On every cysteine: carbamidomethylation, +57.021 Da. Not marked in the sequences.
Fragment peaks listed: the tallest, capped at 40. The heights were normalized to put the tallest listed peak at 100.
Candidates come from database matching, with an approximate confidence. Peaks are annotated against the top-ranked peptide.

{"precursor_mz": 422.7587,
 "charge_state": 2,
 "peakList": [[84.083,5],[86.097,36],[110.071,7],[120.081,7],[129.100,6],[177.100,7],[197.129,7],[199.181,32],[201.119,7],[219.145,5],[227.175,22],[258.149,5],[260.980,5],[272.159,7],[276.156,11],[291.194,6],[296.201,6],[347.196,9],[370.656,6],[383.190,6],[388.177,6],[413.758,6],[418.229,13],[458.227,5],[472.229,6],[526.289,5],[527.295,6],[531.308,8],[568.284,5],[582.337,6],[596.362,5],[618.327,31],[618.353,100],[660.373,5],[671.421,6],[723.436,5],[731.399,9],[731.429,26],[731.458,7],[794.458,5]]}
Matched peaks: 276.156 is y2; 347.196 is y3; 418.229 is y4; 531.308 is y5; 618.353 is y6; 731.429 is y7; 227.175 is b2; 129.100 is y1-H2O; 258.149 is y2-H2O; 296.201 is b3-H2O; 199.181 is a2; 413.758 is precursor-H2O^2; 272.159 is internal SLA; 86.097 is L/I immonium
Peptide call: ILSLAAEK [0.99]
Modifications: none
Molecular formula: C38H69N9O12
Precursor mass error: -4.4 ppm
Share of listed intensity explained: 62%
Taxon: Homo sapiens
Neutral mass: 843.503 Da
Stretches of unproven order: E7-K8

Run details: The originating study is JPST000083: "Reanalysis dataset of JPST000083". The sample analysed here came from Homo sapiens. Deep proteome profiling of a human induced pluripotent stem cell line by single-shot LC-MS/MS on a two-meter monolithic silica C18 capillary column without prefractionation. there are no experimental groups. Experimental condition: strain: 414C2 induced pluripotent stem cell line; material: cells. Proteins were subjected to digestion with trypsin. Mass spectrometer used: TripleTOF 5600.